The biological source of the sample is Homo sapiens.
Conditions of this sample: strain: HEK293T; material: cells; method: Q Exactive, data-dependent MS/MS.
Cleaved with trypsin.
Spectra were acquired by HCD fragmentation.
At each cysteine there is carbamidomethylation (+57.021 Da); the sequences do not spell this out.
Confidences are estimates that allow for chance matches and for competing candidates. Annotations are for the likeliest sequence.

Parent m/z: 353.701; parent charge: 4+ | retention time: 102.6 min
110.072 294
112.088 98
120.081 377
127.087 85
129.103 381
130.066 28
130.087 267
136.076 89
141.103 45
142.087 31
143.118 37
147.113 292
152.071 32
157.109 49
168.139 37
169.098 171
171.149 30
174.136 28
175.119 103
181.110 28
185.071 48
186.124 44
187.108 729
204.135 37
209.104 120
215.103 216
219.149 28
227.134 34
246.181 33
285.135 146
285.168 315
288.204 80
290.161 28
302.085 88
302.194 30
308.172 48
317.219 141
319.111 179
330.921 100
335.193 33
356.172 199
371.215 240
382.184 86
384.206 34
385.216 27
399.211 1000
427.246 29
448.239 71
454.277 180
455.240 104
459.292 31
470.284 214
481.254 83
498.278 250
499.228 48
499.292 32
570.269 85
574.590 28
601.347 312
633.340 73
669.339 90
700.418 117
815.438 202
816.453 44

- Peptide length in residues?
  Length: 12 residues.

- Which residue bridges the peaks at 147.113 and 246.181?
  The spacing of 99.068 matches valine (V), whose residue mass is 99.068.

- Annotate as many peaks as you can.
  147.113  y1 +K
246.181  y2 +V
317.219  y3 +A
454.277  y4 +H
601.347  y5 +F
700.418  y6 +V
815.438  y7 +D
285.168  b2 +RQ
399.211  b3 +N
498.278  b4 +V
633.340  b11^2
129.103  y1-H2O
130.087  y1-NH3
382.184  b3-NH3
481.254  b4-NH3
371.215  a3
470.284  a4
181.110  internal HA-CO
187.108  internal VD-CO
209.104  internal HA
215.103  internal VD
285.135  internal FH
308.172  internal HAV
356.172  internal FHA
384.206  internal VFH
455.240  internal VFHA
499.228  internal DVFH
110.072  imm H
112.088  imm R-NH3
120.081  imm F

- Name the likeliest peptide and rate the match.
  RQNVVDVFHAVK
Certainty: confident

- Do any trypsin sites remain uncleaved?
  1, C-terminal to R1.

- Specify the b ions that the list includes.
  b2, b3, b4 and b11.

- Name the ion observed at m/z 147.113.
  The identity of the m/z 147.113 peak is y1: the last residue (K), charge 1+.